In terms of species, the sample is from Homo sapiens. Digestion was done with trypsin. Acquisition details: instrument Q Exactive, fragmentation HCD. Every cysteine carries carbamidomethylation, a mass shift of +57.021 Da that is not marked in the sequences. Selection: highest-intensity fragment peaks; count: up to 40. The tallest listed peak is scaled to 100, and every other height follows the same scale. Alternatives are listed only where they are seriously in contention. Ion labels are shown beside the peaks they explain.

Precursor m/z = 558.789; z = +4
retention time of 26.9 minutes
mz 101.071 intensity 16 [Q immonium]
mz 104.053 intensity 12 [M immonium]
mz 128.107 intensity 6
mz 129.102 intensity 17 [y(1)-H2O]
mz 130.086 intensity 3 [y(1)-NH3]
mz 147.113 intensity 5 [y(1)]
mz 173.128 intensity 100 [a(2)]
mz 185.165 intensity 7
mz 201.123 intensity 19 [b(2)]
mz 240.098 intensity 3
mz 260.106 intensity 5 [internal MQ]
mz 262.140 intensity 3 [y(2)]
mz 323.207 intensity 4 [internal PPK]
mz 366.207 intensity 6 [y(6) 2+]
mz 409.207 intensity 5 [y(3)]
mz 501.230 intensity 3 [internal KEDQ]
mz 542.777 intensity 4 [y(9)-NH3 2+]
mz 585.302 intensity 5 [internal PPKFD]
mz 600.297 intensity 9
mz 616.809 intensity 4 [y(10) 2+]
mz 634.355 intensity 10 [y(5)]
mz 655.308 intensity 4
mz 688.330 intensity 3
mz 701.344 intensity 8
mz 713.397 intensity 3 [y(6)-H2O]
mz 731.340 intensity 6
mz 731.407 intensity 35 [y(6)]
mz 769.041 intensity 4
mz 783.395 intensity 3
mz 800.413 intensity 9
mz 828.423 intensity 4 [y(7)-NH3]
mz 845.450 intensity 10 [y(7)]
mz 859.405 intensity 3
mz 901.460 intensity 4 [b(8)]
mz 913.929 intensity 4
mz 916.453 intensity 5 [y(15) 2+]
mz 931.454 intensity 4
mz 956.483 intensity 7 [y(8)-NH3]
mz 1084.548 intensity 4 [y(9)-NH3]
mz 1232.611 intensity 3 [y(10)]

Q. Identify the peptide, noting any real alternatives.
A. TVTVKEDQVMQQNPPKFDK
Conf.: very high, 99%